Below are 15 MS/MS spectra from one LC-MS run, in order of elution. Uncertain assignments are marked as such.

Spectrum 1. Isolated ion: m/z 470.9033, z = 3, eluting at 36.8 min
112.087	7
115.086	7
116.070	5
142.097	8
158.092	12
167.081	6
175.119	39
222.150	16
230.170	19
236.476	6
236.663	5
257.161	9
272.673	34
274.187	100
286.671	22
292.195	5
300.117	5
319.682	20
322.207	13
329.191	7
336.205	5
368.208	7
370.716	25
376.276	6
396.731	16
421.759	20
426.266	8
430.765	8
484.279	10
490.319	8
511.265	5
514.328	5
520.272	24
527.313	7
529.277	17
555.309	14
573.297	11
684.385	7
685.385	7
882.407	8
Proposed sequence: [TMT6plex]-GREVS[Phospho]PSDVR
ID confidence: near certain, 99%
Mods: a TMT 6/10/11-plex tag on the N-terminus and phosphorylation on S5 | Molecular formula: C52[13C]4H97N17[15N]O22P | Share of listed intensity explained: 56% | Order taken from the database: G1-R2, P6-D8
Assignments:
112.087	7	imm R-NH3
115.086	7	n/a
116.070	5	n/a
142.097	8	n/a
158.092	12	y1-NH3
167.081	6	n/a
175.119	39	y1
222.150	16	b2 2+
230.170	19	intact tag
236.476	6	n/a
236.663	5	n/a
257.161	9	y2-NH3
272.673	34	n/a
274.187	100	y2
286.671	22	b3 2+
292.195	5	n/a
300.117	5	int PSD
319.682	20	n/a
322.207	13	n/a
329.191	7	n/a
336.205	5	b4 2+
368.208	7	n/a
370.716	25	b5-H3PO4 2+
376.276	6	n/a
396.731	16	n/a
421.759	20	n/a
426.266	8	b2-NH3
430.765	8	n/a
484.279	10	n/a
490.319	8	n/a
511.265	5	n/a
514.328	5	n/a
520.272	24	b8-H3PO4 2+
527.313	7	n/a
529.277	17	n/a
555.309	14	b3-NH3
573.297	11	y5
684.385	7	n/a
685.385	7	n/a
882.407	8	n/a

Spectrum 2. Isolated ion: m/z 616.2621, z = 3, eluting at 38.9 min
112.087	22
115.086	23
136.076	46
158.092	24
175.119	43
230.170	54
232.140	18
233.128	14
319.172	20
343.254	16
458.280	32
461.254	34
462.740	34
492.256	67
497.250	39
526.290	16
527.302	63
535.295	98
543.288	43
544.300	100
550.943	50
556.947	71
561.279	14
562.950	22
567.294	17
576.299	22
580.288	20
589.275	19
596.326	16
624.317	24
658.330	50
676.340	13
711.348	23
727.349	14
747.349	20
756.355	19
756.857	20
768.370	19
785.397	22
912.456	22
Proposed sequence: [TMT6plex]-SGSYSGRS[Phospho]PS[Phospho]PYGR
ID confidence: near certain, 99%
Mods: a TMT 6/10/11-plex tag on the N-terminus, phosphorylation on S8 and phosphorylation on S10 | Molecular formula: C69[13C]4H114N21[15N]O30P2 | Share of listed intensity explained: 40% | Order taken from the database: S1-S3, S8-S10, P11-Y12
Assignments:
112.087	22	imm R-NH3
115.086	23	n/a
136.076	46	imm Y
158.092	24	y1-NH3
175.119	43	y1
230.170	54	intact tag
232.140	18	y2
233.128	14	n/a
319.172	20	n/a
343.254	16	n/a
458.280	32	n/a
461.254	34	b3
462.740	34	b7 2+
492.256	67	y4
497.250	39	b8-H3PO4 2+
526.290	16	n/a
527.302	63	n/a
535.295	98	n/a
543.288	43	n/a
544.300	100	n/a
550.943	50	n/a
556.947	71	n/a
561.279	14	y5-H3PO4
562.950	22	n/a
567.294	17	n/a
576.299	22	n/a
580.288	20	n/a
589.275	19	n/a
596.326	16	a4
624.317	24	b4
658.330	50	y6-H3PO4
676.340	13	n/a
711.348	23	b5
727.349	14	n/a
747.349	20	n/a
756.355	19	n/a
756.857	20	n/a
768.370	19	b6
785.397	22	n/a
912.456	22	n/a

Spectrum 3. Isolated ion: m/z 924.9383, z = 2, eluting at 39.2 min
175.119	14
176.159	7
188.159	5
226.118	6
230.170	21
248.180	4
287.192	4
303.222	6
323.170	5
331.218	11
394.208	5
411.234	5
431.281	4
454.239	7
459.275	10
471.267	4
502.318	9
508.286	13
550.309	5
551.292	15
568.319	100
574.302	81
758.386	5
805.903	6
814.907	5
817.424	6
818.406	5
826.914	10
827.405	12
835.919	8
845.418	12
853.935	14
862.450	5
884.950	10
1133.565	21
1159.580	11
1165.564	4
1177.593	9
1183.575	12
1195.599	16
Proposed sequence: [TMT6plex]-TQDPSSPGTT[Phospho]PPQAR
ID confidence: very likely, 85%
Could also be: [TMT6plex]-TQDPSSPGT[Phospho]TPPQAR - long shot, 10%
Localization is not certain.
Mods: a TMT 6/10/11-plex tag on the N-terminus and phosphorylation on T10 | Molecular formula: C71[13C]4H123N21[15N]O30P | Share of listed intensity explained: 68% | Order taken from the database: P4-S5, P7-T10, P12-A14
Assignments (first sequence):
175.119	14	y1
176.159	7	n/a
188.159	5	n/a
226.118	6	int PQ
230.170	21	intact tag
248.180	4	n/a
287.192	4	n/a
303.222	6	a1
323.170	5	int PPQ
331.218	11	b1
394.208	5	int PPQA
411.234	5	n/a
431.281	4	a2
454.239	7	y4-NH3
459.275	10	b2
471.267	4	y4
502.318	9	n/a
508.286	13	n/a
550.309	5	n/a
551.292	15	y5-NH3
568.319	100	y5
574.302	81	b3
758.386	5	b5
805.903	6	n/a
814.907	5	n/a
817.424	6	a6
818.406	5	n/a
826.914	10	n/a
827.405	12	b6-H2O
835.919	8	n/a
845.418	12	b6
853.935	14	n/a
862.450	5	n/a
884.950	10	n/a
1133.565	21	n/a
1159.580	11	n/a
1165.564	4	n/a
1177.593	9	y12-H3PO4
1183.575	12	b10-H3PO4
1195.599	16	n/a

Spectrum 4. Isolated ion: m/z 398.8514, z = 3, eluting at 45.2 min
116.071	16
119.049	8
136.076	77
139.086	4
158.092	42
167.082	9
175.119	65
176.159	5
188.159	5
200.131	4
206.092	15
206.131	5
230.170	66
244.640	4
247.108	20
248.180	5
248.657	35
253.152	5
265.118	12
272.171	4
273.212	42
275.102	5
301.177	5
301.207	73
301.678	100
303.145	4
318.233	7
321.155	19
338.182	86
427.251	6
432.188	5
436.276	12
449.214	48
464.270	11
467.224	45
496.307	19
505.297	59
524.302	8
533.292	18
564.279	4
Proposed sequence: [TMT6plex]-AYS[Phospho]PEYR
ID confidence: near certain, 99%
Mods: a TMT 6/10/11-plex tag on the N-terminus and phosphorylation on S3 | Molecular formula: C48[13C]4H77N11[15N]O18P | Share of listed intensity explained: 62% | Order taken from the database: none
Assignments:
116.071	16	n/a
119.049	8	n/a
136.076	77	imm Y
139.086	4	n/a
158.092	42	y1-NH3
167.082	9	n/a
175.119	65	y1
176.159	5	n/a
188.159	5	n/a
200.131	4	n/a
206.092	15	n/a
206.131	5	n/a
230.170	66	intact tag
244.640	4	n/a
247.108	20	n/a
248.180	5	n/a
248.657	35	n/a
253.152	5	n/a
265.118	12	n/a
272.171	4	n/a
273.212	42	a1
275.102	5	n/a
301.177	5	n/a
301.207	73	b1
301.678	100	n/a
303.145	4	n/a
318.233	7	n/a
321.155	19	y2-NH3
338.182	86	y2
427.251	6	n/a
432.188	5	n/a
436.276	12	a2
449.214	48	y3-H2O
464.270	11	b2
467.224	45	y3
496.307	19	n/a
505.297	59	n/a
524.302	8	n/a
533.292	18	b3-H3PO4
564.279	4	y4

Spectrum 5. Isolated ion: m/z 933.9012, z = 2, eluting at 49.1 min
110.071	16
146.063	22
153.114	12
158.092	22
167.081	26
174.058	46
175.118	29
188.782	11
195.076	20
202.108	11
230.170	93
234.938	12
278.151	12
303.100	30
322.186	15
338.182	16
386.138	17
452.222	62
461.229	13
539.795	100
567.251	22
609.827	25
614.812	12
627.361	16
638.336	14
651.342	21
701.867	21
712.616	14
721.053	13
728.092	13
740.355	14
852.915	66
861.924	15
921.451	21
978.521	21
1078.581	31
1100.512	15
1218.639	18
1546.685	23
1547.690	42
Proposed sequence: [Acetyl]-METM[Oxidation]AS[Phospho]PGK[TMT6plex]DNYR
ID confidence: near certain, 99%
Mods: acetylation on the N-terminus, oxidation on M4, phosphorylation on S6 and a TMT 6/10/11-plex tag on K9 | Molecular formula: C71[13C]4H121N19[15N]O29PS2 | Share of listed intensity explained: 60% | Order taken from the database: T3-S6, P7-K9
Assignments:
110.071	16	n/a
146.063	22	a1
153.114	12	n/a
158.092	22	y1-NH3
167.081	26	n/a
174.058	46	b1
175.118	29	y1
188.782	11	n/a
195.076	20	n/a
202.108	11	n/a
230.170	93	intact tag
234.938	12	n/a
278.151	12	n/a
303.100	30	b2
322.186	15	n/a
338.182	16	y2
386.138	17	b3-H2O
452.222	62	y3
461.229	13	n/a
539.795	100	y7 2+
567.251	22	y4
609.827	25	y9-H3PO4 2+
614.812	12	n/a
627.361	16	int PGK[TMT6plex]D
638.336	14	n/a
651.342	21	n/a
701.867	21	n/a
712.616	14	n/a
721.053	13	n/a
728.092	13	n/a
740.355	14	n/a
852.915	66	n/a
861.924	15	n/a
921.451	21	n/a
978.521	21	n/a
1078.581	31	y7
1100.512	15	n/a
1218.639	18	y9-H3PO4
1546.685	23	y11-H2O
1547.690	42	y11-H2O 13C

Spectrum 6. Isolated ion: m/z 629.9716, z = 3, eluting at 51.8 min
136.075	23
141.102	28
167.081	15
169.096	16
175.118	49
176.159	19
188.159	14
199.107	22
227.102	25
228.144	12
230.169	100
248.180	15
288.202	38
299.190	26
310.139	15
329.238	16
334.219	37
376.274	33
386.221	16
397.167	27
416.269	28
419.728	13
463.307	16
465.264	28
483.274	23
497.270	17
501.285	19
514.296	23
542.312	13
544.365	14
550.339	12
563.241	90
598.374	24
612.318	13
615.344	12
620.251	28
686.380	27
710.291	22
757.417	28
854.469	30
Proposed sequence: [TMT6plex]-S[Phospho]PSPPDGSPAATPEIR
ID confidence: very likely, 90%
Could also be: [TMT6plex]-SPSPPDGS[Phospho]PAATPEIR - long shot, 10%
Localization is not certain.
Mods: a TMT 6/10/11-plex tag on the N-terminus and phosphorylation on S1 | Molecular formula: C75[13C]4H128N20[15N]O30P | Share of listed intensity explained: 47% | Order taken from the database: P2-S8, P13-E14
Assignments (first sequence):
136.075	23	n/a
141.102	28	n/a
167.081	15	n/a
169.096	16	n/a
175.118	49	y1
176.159	19	n/a
188.159	14	n/a
199.107	22	n/a
227.102	25	n/a
228.144	12	n/a
230.169	100	intact tag
248.180	15	n/a
288.202	38	y2
299.190	26	n/a
310.139	15	int PPD
329.238	16	n/a
334.219	37	n/a
376.274	33	n/a
386.221	16	n/a
397.167	27	b1
416.269	28	n/a
419.728	13	n/a
463.307	16	n/a
465.264	28	n/a
483.274	23	b3-H3PO4
497.270	17	y4-NH3
501.285	19	n/a
514.296	23	y4
542.312	13	n/a
544.365	14	n/a
550.339	12	n/a
563.241	90	b3-H2O
598.374	24	n/a
612.318	13	n/a
615.344	12	y5
620.251	28	n/a
686.380	27	y6
710.291	22	n/a
757.417	28	y7
854.469	30	y8

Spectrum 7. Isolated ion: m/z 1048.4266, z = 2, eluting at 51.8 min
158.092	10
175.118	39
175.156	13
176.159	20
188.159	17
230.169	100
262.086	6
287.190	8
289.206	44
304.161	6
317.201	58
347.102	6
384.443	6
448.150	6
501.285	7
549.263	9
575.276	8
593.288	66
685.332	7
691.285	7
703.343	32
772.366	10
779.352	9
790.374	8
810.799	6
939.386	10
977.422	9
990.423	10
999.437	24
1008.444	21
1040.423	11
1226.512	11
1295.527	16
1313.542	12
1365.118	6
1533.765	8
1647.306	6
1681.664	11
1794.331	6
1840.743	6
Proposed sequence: [TMT6plex]-SPSSDS[Phospho]WTC[Carbamidomethyl]ADTSTER
ID confidence: very likely, 90%
Could also be: [TMT6plex]-SPSS[Phospho]DSWTC[Carbamidomethyl]ADTSTER - long shot, 5%
Localization is not certain.
Mods: a TMT 6/10/11-plex tag on the N-terminus, phosphorylation on S6 and carbamidomethylation on C9 | Molecular formula: C78[13C]4H128N22[15N]O37PS | Share of listed intensity explained: 75% | Order taken from the database: P2-S3, S4-D5, A10-D11, T12-T14
Assignments (first sequence):
158.092	10	y1-NH3
175.118	39	y1
175.156	13	n/a
176.159	20	n/a
188.159	17	n/a
230.169	100	intact tag
262.086	6	int TC[Carbamidomethyl]
287.190	8	n/a
289.206	44	a1
304.161	6	y2
317.201	58	b1
347.102	6	int C[Carbamidomethyl]AD
384.443	6	n/a
448.150	6	int TC[Carbamidomethyl]AD
501.285	7	b3
549.263	9	n/a
575.276	8	y5-H2O
593.288	66	y5
685.332	7	b5-H2O
691.285	7	y6-NH3
703.343	32	b5
772.366	10	b6-H3PO4
779.352	9	y7
790.374	8	n/a
810.799	6	n/a
939.386	10	y8
977.422	9	n/a
990.423	10	n/a
999.437	24	parent-H3PO4 2+
1008.444	21	n/a
1040.423	11	y9
1226.512	11	y10
1295.527	16	y11-H3PO4
1313.542	12	n/a
1365.118	6	n/a
1533.765	8	n/a
1647.306	6	n/a
1681.664	11	y15-H3PO4
1794.331	6	n/a
1840.743	6	n/a

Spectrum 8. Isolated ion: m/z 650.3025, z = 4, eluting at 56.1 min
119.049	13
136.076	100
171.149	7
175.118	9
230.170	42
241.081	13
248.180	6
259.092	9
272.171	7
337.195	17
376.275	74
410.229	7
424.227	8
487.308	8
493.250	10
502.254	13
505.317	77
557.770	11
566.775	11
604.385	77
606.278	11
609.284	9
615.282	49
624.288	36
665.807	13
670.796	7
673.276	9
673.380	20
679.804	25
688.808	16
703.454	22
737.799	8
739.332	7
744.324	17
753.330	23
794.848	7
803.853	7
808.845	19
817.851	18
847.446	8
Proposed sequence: [TMT6plex]-RTADSSSS[Phospho]EDEEEYVVEK[TMT6plex]
ID confidence: toss-up, 55%
Could also be: [TMT6plex]-RTADSSS[Phospho]SEDEEEYVVEK[TMT6plex] - toss-up, 40%
Localization is not certain.
Assignments (first sequence):
119.049	13	n/a
136.076	100	imm Y
171.149	7	n/a
175.118	9	n/a
230.170	42	intact tag
241.081	13	int EE-H2O
248.180	6	n/a
259.092	9	int EE
272.171	7	n/a
337.195	17	b4 2+
376.275	74	y1
410.229	7	n/a
424.227	8	b6 2+
487.308	8	y2-H2O
493.250	10	n/a
502.254	13	b8-H3PO4 2+
505.317	77	y2
557.770	11	n/a
566.775	11	b9-H3PO4 2+
604.385	77	y3
606.278	11	n/a
609.284	9	n/a
615.282	49	n/a
624.288	36	b10-H3PO4 2+
665.807	13	n/a
670.796	7	n/a
673.276	9	b10 2+
673.380	20	b4
679.804	25	n/a
688.808	16	b11-H3PO4 2+
703.454	22	y4
737.799	8	b11 2+
739.332	7	n/a
744.324	17	n/a
753.330	23	b12-H3PO4 2+
794.848	7	n/a
803.853	7	n/a
808.845	19	n/a
817.851	18	b13-H3PO4 2+
847.446	8	b6

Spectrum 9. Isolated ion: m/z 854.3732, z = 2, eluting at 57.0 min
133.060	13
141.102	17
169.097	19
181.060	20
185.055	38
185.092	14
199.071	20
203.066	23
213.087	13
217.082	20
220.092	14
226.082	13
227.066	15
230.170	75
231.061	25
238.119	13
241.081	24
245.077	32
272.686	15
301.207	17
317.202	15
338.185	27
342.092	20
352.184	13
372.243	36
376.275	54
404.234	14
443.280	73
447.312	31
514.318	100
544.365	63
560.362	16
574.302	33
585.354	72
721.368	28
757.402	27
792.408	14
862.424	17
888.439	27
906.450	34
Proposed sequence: [TMT6plex]-SSTS[Phospho]FANIQENSN
ID confidence: toss-up, 60%
Could also be: [TMT6plex]-SST[Phospho]SFANIQENSN - long shot, 35%
Localization is not certain.
Assignments (first sequence):
133.060	13	y1
141.102	17	n/a
169.097	19	n/a
181.060	20	n/a
185.055	38	n/a
185.092	14	n/a
199.071	20	n/a
203.066	23	y2-NH3
213.087	13	n/a
217.082	20	n/a
220.092	14	y2
226.082	13	n/a
227.066	15	n/a
230.170	75	intact tag
231.061	25	n/a
238.119	13	n/a
241.081	24	n/a
245.077	32	n/a
272.686	15	n/a
301.207	17	n/a
317.202	15	b1
338.185	27	n/a
342.092	20	n/a
352.184	13	n/a
372.243	36	n/a
376.275	54	n/a
404.234	14	b2
443.280	73	n/a
447.312	31	n/a
514.318	100	n/a
544.365	63	n/a
560.362	16	n/a
574.302	33	b4-H3PO4
585.354	72	n/a
721.368	28	b5-H3PO4
757.402	27	n/a
792.408	14	b6-H3PO4
862.424	17	n/a
888.439	27	n/a
906.450	34	b7-H3PO4

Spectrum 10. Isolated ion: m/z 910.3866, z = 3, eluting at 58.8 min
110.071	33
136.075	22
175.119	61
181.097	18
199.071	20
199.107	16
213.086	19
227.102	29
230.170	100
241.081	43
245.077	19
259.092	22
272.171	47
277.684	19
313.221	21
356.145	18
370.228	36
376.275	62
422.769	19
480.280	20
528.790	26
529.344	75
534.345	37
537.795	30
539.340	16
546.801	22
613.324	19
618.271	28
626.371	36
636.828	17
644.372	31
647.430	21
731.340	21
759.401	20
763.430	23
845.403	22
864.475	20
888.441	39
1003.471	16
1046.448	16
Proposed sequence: [TMT6plex]-K[TMT6plex]TSS[Phospho]DDES[Phospho]EEDEDDLLQR
ID confidence: toss-up, 60%
Could also be: [TMT6plex]-K[TMT6plex]TS[Phospho]SDDES[Phospho]EEDEDDLLQR - long shot, 25%; [TMT6plex]-K[TMT6plex]T[Phospho]SSDDES[Phospho]EEDEDDLLQR - long shot, 15%
Localization is not certain.
Assignments (first sequence):
110.071	33	n/a
136.075	22	n/a
175.119	61	y1
181.097	18	n/a
199.071	20	n/a
199.107	16	n/a
213.086	19	n/a
227.102	29	n/a
230.170	100	intact tag
241.081	43	n/a
245.077	19	n/a
259.092	22	n/a
272.171	47	n/a
277.684	19	n/a
313.221	21	n/a
356.145	18	n/a
370.228	36	n/a
376.275	62	n/a
422.769	19	b4-H3PO4 2+
480.280	20	b5-H3PO4 2+
528.790	26	n/a
529.344	75	y4
534.345	37	n/a
537.795	30	b6-H3PO4 2+
539.340	16	n/a
546.801	22	n/a
613.324	19	n/a
618.271	28	n/a
626.371	36	n/a
636.828	17	n/a
644.372	31	y5
647.430	21	n/a
731.340	21	n/a
759.401	20	y6
763.430	23	n/a
845.403	22	n/a
864.475	20	n/a
888.441	39	y7
1003.471	16	y8
1046.448	16	n/a

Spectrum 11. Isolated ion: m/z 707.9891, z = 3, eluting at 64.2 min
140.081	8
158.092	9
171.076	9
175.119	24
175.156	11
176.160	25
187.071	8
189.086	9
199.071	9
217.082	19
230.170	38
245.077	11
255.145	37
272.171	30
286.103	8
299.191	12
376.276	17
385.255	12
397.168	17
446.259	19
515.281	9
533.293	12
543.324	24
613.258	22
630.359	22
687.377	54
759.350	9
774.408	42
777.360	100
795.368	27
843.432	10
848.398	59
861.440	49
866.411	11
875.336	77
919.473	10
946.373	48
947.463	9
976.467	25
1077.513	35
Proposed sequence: [TMT6plex]-S[Phospho]FSEDAVTDSSGSGTLPR
ID confidence: near certain, 98%
Mods: a TMT 6/10/11-plex tag on the N-terminus and phosphorylation on S1 | Molecular formula: C82[13C]4H138N22[15N]O37P | Share of listed intensity explained: 84% | Order taken from the database: F2-D5, G14-T15
Assignments:
140.081	8	n/a
158.092	9	y1-NH3
171.076	9	n/a
175.119	24	y1
175.156	11	n/a
176.160	25	n/a
187.071	8	int DA
189.086	9	int SE-CO
199.071	9	int SE-H2O
217.082	19	int SE
230.170	38	intact tag
245.077	11	int ED
255.145	37	y2-NH3
272.171	30	y2
286.103	8	n/a
299.191	12	n/a
376.276	17	n/a
385.255	12	y3
397.168	17	b1
446.259	19	b2-H3PO4
515.281	9	n/a
533.293	12	b3-H3PO4
543.324	24	y5
613.258	22	b3-H2O
630.359	22	y6
687.377	54	y7
759.350	9	n/a
774.408	42	y8
777.360	100	b5-H3PO4
795.368	27	n/a
843.432	10	y9-H2O
848.398	59	b6-H3PO4
861.440	49	y9
866.411	11	n/a
875.336	77	b5
919.473	10	n/a
946.373	48	b6
947.463	9	b7-H3PO4
976.467	25	y10
1077.513	35	y11

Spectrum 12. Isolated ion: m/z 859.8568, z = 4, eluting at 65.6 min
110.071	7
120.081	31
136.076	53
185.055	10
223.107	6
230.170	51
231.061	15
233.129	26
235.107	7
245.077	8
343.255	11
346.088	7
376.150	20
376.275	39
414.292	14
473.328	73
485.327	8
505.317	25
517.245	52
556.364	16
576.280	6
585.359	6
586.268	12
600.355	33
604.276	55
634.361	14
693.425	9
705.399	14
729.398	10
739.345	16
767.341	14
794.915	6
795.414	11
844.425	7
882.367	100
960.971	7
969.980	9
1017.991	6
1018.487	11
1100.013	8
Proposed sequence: [TMT6plex]-DGDSYDPYDFS[Phospho]DTEEEM[Oxidation]PQVHT[Phospho]PK[TMT6plex]
ID confidence: toss-up, 40%
Could also be: [TMT6plex]-DGDSYDPYDFSDT[Phospho]EEEM[Oxidation]PQVHT[Phospho]PK[TMT6plex] - long shot, 30%; [TMT6plex]-DGDSYDPY[Phospho]DFSDTEEEM[Oxidation]PQVHT[Phospho]PK[TMT6plex] - long shot, 20%
Localization is not certain.
Assignments (first sequence):
110.071	7	imm H
120.081	31	imm F
136.076	53	imm Y
185.055	10	n/a
223.107	6	n/a
230.170	51	intact tag
231.061	15	n/a
233.129	26	n/a
235.107	7	n/a
245.077	8	n/a
343.255	11	n/a
346.088	7	n/a
376.150	20	int YDP
376.275	39	y1
414.292	14	n/a
473.328	73	y2
485.327	8	n/a
505.317	25	n/a
517.245	52	b3
556.364	16	y3-H3PO4
576.280	6	a4
585.359	6	n/a
586.268	12	b4-H2O
600.355	33	n/a
604.276	55	b4
634.361	14	n/a
693.425	9	y4-H3PO4
705.399	14	n/a
729.398	10	n/a
739.345	16	a5
767.341	14	b5
794.915	6	n/a
795.414	11	n/a
844.425	7	n/a
882.367	100	b6
960.971	7	n/a
969.980	9	n/a
1017.991	6	n/a
1018.487	11	n/a
1100.013	8	n/a

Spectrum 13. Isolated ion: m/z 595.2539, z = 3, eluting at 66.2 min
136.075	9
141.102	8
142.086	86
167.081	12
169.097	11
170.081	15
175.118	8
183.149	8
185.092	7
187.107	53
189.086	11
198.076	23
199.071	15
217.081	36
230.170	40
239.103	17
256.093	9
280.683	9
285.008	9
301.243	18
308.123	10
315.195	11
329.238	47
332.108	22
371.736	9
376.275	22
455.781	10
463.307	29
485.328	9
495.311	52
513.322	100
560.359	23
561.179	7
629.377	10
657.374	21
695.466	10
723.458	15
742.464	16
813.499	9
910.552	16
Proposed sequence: [TMT6plex]-VPSPLEGSEGDGDT[Phospho]D
ID confidence: likely, 80%
Could also be: [TMT6plex]-VPSPLEGS[Phospho]EGDGDTD - long shot, 10%
Localization is not certain.
Assignments (first sequence):
136.075	9	n/a
141.102	8	n/a
142.086	86	n/a
167.081	12	n/a
169.097	11	n/a
170.081	15	n/a
175.118	8	n/a
183.149	8	n/a
185.092	7	n/a
187.107	53	n/a
189.086	11	n/a
198.076	23	n/a
199.071	15	n/a
217.081	36	y2-H3PO4
230.170	40	intact tag
239.103	17	n/a
256.093	9	n/a
280.683	9	n/a
285.008	9	n/a
301.243	18	a1
308.123	10	n/a
315.195	11	n/a
329.238	47	b1
332.108	22	y3-H3PO4
371.736	9	n/a
376.275	22	n/a
455.781	10	n/a
463.307	29	n/a
485.328	9	a3
495.311	52	b3-H2O
513.322	100	b3
560.359	23	n/a
561.179	7	y6-H3PO4
629.377	10	n/a
657.374	21	n/a
695.466	10	a5
723.458	15	b5
742.464	16	n/a
813.499	9	n/a
910.552	16	n/a

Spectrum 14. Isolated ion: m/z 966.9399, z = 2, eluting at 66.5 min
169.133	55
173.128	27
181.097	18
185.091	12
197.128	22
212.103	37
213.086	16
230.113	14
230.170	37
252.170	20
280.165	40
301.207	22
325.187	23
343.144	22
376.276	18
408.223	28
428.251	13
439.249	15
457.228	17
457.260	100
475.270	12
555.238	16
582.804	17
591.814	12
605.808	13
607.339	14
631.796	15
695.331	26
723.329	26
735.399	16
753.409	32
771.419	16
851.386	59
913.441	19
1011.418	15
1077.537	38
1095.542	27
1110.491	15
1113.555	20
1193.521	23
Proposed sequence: [TMT6plex]-ASS[Phospho]PAQC[Carbamidomethyl]VTPVQT[Phospho]VV
ID confidence: likely, 65%
Could also be: [TMT6plex]-AS[Phospho]SPAQC[Carbamidomethyl]VTPVQT[Phospho]VV - long shot, 15%; [TMT6plex]-ASS[Phospho]PAQC[Carbamidomethyl]VT[Phospho]PVQTVV - long shot, 10%
Localization is not certain.
Assignments (first sequence):
169.133	55	n/a
173.128	27	n/a
181.097	18	n/a
185.091	12	n/a
197.128	22	n/a
212.103	37	n/a
213.086	16	n/a
230.113	14	n/a
230.170	37	intact tag
252.170	20	n/a
280.165	40	n/a
301.207	22	b1
325.187	23	int PVQ
343.144	22	n/a
376.276	18	n/a
408.223	28	n/a
428.251	13	y4-H3PO4
439.249	15	n/a
457.228	17	n/a
457.260	100	b3-H3PO4
475.270	12	n/a
555.238	16	b3
582.804	17	n/a
591.814	12	n/a
605.808	13	n/a
607.339	14	n/a
631.796	15	n/a
695.331	26	a5
723.329	26	b5
735.399	16	n/a
753.409	32	b6-H3PO4
771.419	16	n/a
851.386	59	b6
913.441	19	b7-H3PO4
1011.418	15	b7
1077.537	38	n/a
1095.542	27	n/a
1110.491	15	b8
1113.555	20	b9-H3PO4
1193.521	23	b9-H2O

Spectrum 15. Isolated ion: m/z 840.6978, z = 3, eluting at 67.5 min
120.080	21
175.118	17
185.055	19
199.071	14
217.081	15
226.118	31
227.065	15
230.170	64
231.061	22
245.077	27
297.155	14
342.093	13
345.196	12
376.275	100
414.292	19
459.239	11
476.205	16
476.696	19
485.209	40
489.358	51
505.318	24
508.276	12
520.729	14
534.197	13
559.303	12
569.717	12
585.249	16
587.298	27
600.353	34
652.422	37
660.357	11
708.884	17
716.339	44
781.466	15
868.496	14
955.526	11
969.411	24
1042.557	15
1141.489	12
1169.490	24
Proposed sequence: [TMT6plex]-DNQES[Phospho]S[Phospho]DAELSSSEYIK[TMT6plex]
ID confidence: near certain, 99%
Mods: a TMT 6/10/11-plex tag on the N-terminus, phosphorylation on S5, phosphorylation on S6 and a TMT 6/10/11-plex tag on K17 | Molecular formula: C93[13C]8H162N22[15N]2O46P2 | Share of listed intensity explained: 45% | Order taken from the database: S5-L10
Assignments:
120.080	21	n/a
175.118	17	n/a
185.055	19	n/a
199.071	14	n/a
217.081	15	n/a
226.118	31	n/a
227.065	15	n/a
230.170	64	intact tag
231.061	22	n/a
245.077	27	n/a
297.155	14	n/a
342.093	13	n/a
345.196	12	b1
376.275	100	y1
414.292	19	n/a
459.239	11	b2
476.205	16	n/a
476.696	19	n/a
485.209	40	n/a
489.358	51	y2
505.318	24	n/a
508.276	12	n/a
520.729	14	n/a
534.197	13	n/a
559.303	12	a3
569.717	12	n/a
585.249	16	n/a
587.298	27	b3
600.353	34	n/a
652.422	37	y3
660.357	11	n/a
708.884	17	n/a
716.339	44	b4
781.466	15	y4
868.496	14	y5
955.526	11	y6
969.411	24	n/a
1042.557	15	y7
1141.489	12	n/a
1169.490	24	n/a

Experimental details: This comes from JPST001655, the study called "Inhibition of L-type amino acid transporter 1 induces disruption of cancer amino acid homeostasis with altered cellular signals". The biological material was derived from Homo sapiens. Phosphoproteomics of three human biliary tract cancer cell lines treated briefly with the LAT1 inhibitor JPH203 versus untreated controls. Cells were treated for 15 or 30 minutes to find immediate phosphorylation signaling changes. Peptides were produced with trypsin as the protease. Data were collected on Q Exactive.